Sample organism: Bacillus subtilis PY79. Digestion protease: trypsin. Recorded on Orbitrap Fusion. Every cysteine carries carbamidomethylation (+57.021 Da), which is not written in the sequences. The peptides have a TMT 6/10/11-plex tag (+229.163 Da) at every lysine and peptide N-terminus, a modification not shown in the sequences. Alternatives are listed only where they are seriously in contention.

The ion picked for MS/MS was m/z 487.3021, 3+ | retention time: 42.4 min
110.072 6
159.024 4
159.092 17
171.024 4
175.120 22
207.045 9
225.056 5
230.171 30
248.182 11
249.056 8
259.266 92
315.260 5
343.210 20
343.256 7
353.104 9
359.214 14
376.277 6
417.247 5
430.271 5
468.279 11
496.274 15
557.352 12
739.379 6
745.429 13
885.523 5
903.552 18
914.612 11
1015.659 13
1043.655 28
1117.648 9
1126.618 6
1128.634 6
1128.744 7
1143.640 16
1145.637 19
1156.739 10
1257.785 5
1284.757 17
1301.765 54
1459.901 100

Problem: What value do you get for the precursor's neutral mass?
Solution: 1458.884 Da, from (m/z − 1.00728) × 3.

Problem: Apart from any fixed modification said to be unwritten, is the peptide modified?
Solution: None to report.

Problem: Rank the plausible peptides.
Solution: LVDKELER (0.99)

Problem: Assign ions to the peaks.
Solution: 175.120 (y1+ +R) | 417.247 (y3+ +LE) | 903.552 (y5+ +KE) | 1117.648 (y7+ +VD) | 343.256 (b1+ +L) | 557.352 (b3+ +VD) | 914.612 (b4+ +K) | 1043.655 (b5+ +E) | 1156.739 (b6+ +L) | 315.260 (a1+) | 1015.659 (a5+) | 1128.744 (a6+) | 1459.901 (p+) | 230.171 (tag ion)

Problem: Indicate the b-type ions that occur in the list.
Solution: b1, b3, b4, b5 and b6.

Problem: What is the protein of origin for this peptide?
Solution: Fructose-1,6-bisphosphatase class 3 (fbp, Q45597), residues 605 to 612.

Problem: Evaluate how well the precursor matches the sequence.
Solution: Expected m/z 487.3010; deviation +2.3 ppm.